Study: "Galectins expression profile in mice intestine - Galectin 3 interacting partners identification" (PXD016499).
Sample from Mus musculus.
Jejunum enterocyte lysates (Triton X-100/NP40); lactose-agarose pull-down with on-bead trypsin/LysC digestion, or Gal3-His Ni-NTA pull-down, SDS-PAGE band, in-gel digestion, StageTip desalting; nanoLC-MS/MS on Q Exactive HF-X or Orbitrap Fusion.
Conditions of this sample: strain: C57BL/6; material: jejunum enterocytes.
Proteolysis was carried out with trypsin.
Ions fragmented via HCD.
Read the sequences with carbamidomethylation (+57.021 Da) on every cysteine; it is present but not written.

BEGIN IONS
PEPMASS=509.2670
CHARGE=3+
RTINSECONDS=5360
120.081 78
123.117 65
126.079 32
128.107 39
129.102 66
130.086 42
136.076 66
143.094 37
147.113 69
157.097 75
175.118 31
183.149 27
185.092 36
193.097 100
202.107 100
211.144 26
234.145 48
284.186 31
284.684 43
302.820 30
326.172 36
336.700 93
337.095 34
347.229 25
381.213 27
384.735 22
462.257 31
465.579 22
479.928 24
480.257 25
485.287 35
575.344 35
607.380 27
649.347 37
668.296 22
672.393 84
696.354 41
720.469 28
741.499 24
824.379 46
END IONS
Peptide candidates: unknown